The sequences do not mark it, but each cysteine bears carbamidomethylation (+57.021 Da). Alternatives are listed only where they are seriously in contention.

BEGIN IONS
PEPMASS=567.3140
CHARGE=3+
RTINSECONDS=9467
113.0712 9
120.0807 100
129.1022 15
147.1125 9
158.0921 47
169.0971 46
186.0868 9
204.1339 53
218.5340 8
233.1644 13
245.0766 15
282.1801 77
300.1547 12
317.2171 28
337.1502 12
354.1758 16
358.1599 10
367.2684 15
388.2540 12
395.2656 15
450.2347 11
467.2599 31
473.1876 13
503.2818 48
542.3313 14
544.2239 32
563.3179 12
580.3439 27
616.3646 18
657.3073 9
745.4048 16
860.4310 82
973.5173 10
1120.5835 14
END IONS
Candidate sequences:
1. NAPAIIFIDEIDAIGK (prob. 99%)
Modifications: none
Elemental formula: C78H126N18O24
Error: +0.5 ppm
Share of listed intensity explained: 90%
Order not shown by the fragments: N1-A2, P3-A4
Peak identities: 147.11 -> y1; 204.13 -> y2; 317.22 -> y3; 388.25 -> y4; 503.28 -> y5; 616.36 -> y6; 745.40 -> y7; 860.43 -> y8; 973.52 -> y9; 1120.58 -> y10; 186.09 -> b2; 354.18 -> b4; 467.26 -> b5; 580.34 -> b6; 129.10 -> y1-H2O; 337.15 -> b4-NH3; 450.23 -> b5-NH3; 563.32 -> b6-NH3; 158.09 -> a2; 169.10 -> internal AP; 245.08 -> internal DE; 282.18 -> internal PAI; 300.15 -> internal IDA; 358.16 -> internal IDE; 395.27 -> internal PAII; 473.19 -> internal DEID; 542.33 -> internal PAIIF; 120.08 -> imm. F

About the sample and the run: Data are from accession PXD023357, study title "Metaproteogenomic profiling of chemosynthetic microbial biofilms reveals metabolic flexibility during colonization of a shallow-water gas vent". Experimental condition: organism: microbial mat metagenome (Epsilon- and Gammaproteobacteria); material: filamentous microbial biofilm; setting: shallow-water marine gas vent, about 3 m depth; extract: total protein, Laemmli buffer and urea, in-gel trypsin digest; method: label-free nanoLC-MS/MS, C18, Q Exactive HF, data-dependent acquisition. Proteins were proteolysed with trypsin.